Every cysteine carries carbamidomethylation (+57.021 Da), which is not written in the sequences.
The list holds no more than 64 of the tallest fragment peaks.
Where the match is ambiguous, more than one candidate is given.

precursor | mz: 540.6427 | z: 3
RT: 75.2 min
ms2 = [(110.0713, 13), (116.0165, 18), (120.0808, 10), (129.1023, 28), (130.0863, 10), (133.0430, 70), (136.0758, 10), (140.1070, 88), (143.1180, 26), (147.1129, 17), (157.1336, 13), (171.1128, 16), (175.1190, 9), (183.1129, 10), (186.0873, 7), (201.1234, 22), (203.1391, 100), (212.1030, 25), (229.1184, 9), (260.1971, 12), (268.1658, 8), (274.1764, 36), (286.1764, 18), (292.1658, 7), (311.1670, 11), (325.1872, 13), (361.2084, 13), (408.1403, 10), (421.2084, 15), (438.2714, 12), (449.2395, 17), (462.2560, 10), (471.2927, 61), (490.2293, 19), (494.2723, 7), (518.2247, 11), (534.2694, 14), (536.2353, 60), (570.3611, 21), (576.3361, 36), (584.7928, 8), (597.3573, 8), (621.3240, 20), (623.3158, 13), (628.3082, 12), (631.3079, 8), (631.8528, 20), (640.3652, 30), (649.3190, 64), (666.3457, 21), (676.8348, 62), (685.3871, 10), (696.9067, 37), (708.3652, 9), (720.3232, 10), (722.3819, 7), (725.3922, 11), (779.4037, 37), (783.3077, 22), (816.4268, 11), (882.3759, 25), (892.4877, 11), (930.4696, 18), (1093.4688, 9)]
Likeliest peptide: K[Propionyl]K[Propionyl]LDAQVQELHAK
Conf.: weak
Fragment annotation: 129.1023: y1-H2O; 201.1234: y2-NH3; 147.1129: y1; 157.1336: a1; 110.0713: H immonium; 725.3922: y6; 130.0863: y1-NH3; 708.3652: y6-NH3; 597.3573: b4

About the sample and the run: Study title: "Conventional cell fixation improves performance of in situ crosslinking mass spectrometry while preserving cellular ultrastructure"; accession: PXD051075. Species listed for the study: Escherichia coli and Homo sapiens. Sample details: strain: A549; material: cells; treatment: no fixation; dose: 1 mM labeling reagent; time: 30 min labeling; medium: Ham's F-12K with 10% FBS. Cleavage enzyme: trypsin. The instrument was Orbitrap Eclipse, and the fragmentation method was HCD.